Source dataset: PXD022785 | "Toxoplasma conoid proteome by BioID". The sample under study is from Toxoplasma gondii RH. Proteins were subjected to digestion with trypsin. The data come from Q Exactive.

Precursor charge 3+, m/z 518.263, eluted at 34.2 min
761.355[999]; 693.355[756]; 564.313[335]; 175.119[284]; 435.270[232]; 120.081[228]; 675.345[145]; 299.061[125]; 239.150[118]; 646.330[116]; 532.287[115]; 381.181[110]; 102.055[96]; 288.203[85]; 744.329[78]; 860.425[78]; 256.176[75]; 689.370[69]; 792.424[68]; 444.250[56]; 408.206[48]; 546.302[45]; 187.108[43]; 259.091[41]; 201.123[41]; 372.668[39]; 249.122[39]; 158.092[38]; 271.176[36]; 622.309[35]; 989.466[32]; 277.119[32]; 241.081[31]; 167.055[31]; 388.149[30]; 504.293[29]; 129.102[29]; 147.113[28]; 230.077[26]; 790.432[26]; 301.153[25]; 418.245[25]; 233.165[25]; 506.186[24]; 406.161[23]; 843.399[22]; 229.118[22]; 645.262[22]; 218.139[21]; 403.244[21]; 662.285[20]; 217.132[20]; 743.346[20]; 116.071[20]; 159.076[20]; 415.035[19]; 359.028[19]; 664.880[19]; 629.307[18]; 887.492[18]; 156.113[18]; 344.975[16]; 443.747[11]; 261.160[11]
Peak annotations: 761.36 (b6) | 693.36 (y5) | 564.31 (y4) | 175.12 (y1) | 435.27 (y3) | 120.08 (b2-NH3 2+) | 675.35 (y5-H2O) | 239.15 (b2-NH3) | 646.33 (b5) | 532.29 (b4) | 381.18 (b6 2+) | 102.06 (immonium E) | 288.20 (y2) | 744.33 (b6-NH3) | 860.43 (b7) | 256.18 (b2) | 792.42 (y6) | 546.30 (y4-H2O) | 259.09 (internal EE) | 201.12 (internal VE-CO) | 372.67 (b6-NH3 2+) | 249.12 (internal FE-CO) | 158.09 (y1-NH3) | 271.18 (y2-NH3) | 989.47 (b8) | 277.12 (internal FE) | 241.08 (internal EE-H2O) | 388.15 (internal EEF-H2O) | 504.29 (a4) | 230.08 (internal ND) | 418.25 (y3-NH3) | 233.17 (internal FL-CO) | 506.19 (internal FEND) | 406.16 (internal EEF) | 843.40 (b7-NH3) | 229.12 (internal VE) | 218.14 (y3 2+) | 403.24 (b3) | 743.35 (b6-H2O) | 629.31 (b5-NH3) | 261.16 (internal FL)
Peptide matches:
1) VRFENDVEEFLR, 99%
Monoisotopic mass: 1551.7682 Da
Bonds covered: 10 of 11
Protein match: Eukaryotic translation initiation factor 3 subunit L (BN1205_020700, B9PFX5)
Taxon: Toxoplasma gondii
Residues whose order the peaks leave open: V1-R2